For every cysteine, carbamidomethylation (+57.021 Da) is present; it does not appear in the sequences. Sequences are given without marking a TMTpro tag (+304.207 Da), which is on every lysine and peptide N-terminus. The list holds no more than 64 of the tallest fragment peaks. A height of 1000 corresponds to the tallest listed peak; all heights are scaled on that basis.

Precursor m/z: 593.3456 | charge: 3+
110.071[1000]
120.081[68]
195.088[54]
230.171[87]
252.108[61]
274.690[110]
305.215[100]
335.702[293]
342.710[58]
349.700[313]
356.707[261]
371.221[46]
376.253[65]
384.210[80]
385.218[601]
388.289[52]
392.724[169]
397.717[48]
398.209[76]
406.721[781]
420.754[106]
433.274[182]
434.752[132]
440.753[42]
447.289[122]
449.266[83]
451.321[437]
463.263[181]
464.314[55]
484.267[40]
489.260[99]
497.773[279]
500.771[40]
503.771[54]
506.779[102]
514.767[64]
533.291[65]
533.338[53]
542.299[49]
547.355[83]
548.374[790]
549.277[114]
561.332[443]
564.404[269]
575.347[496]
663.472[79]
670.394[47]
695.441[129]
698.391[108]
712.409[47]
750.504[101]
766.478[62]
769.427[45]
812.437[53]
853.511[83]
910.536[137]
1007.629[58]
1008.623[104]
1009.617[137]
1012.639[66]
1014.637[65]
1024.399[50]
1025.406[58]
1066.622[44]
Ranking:
1. AAQHGVCSVLK (confidence 99%)
Mods: only the fixed ones
Molecular formula: C65[13C]14H134N18[15N]4O21S
Calculated monoisotopic mass: 1777.0166 Da
Precursor mass error: -0.9 ppm
Explained intensity: 42%
Cleavages seen: 10 of 10
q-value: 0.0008
Organism: Homo sapiens
Labelled peaks: 110.071 is H immonium; 195.088 is int HG; 305.215 is tag ion; 356.707 is b4(2+); 376.253 is b1; 385.218 is b5(2+); 434.752 is b6(2+); 447.289 is b2; 451.321 is y1; 514.767 is b7(2+); 547.355 is a3; 549.277 is b8-18(2+); 564.404 is y2; 575.347 is b3; 663.472 is y3; 712.409 is b4; 750.504 is y4; 769.427 is b5; 910.536 is y5; 1066.622 is y7

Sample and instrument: Organism(s): Homo sapiens. Digested with trypsin. Fragmentation = HCD.